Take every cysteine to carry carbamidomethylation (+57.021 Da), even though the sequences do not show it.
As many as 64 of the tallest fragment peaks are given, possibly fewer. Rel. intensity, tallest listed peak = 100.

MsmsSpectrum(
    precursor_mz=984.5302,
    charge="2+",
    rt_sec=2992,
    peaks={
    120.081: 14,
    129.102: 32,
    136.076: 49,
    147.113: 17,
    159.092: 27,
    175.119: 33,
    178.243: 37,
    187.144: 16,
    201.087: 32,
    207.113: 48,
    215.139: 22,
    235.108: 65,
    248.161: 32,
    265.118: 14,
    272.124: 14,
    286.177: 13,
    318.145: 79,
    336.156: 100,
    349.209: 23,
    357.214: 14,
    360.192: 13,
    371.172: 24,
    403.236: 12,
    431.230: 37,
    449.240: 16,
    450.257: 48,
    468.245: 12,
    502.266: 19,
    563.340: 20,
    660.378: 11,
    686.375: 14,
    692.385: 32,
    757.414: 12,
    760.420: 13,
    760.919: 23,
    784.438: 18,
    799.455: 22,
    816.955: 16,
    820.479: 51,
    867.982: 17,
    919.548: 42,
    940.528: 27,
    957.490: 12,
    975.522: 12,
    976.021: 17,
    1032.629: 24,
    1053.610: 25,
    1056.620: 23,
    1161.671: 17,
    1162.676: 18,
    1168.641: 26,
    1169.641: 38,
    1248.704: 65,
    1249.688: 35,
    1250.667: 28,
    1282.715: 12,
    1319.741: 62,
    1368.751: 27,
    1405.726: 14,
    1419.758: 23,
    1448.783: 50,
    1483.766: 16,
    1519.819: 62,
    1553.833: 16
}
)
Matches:
  AYTLAEASELVKEITTTK 0.99
Calculated monoisotopic mass: 1967.0463 Da
Share of listed intensity explained: 67%
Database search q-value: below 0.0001
Protein match: Large ribosomal subunit protein uL1 (rplA, A0A0H5B650)
Precursor neutral mass: 1967.046 Da
Stretches of unproven order: A1-Y2
Annotated peaks: [(147.113, "y1"), (248.161, "y2"), (349.209, "y3"), (450.257, "y4"), (563.340, "y5"), (692.385, "y6"), (820.479, "y7"), (919.548, "y8"), (1032.629, "y9"), (1161.671, "y10"), (1248.704, "y11"), (1319.741, "y12"), (660.378, "y12²⁺"), (1448.783, "y13"), (1519.819, "y14"), (760.420, "y14²⁺"), (816.955, "y15²⁺"), (235.108, "b2"), (336.156, "b3"), (449.240, "b4"), (1405.726, "b13"), (129.102, "y1-H2O"), (318.145, "b3-H2O"), (431.230, "b4-H2O"), (502.266, "b5-H2O"), (207.113, "a2"), (975.522, "prec-H2O²⁺"), (976.021, "prec-NH3²⁺"), (187.144, "TL-CO internal"), (215.139, "TL internal"), (265.118, "YT internal"), (272.124, "AEA internal"), (286.177, "TLA internal"), (357.214, "VKE internal"), (136.076, "Imm-Y"), (760.919, "y14²⁺ isotope"), (1162.676, "y10 isotope")]
Looks chimeric with: AEVNGQSIDLGVGLYYIR [z=2] - y1 175.119, b2 201.087, y6 784.438, y8 940.528, y9 1053.610, y10 1168.641, y12 1368.751, y14 1553.833

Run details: Sample source (organism): Prevotella intermedia ATCC 25611 = DSM 20706. Digestion of the proteins employed trypsin. Run on Orbitrap Fusion Lumos.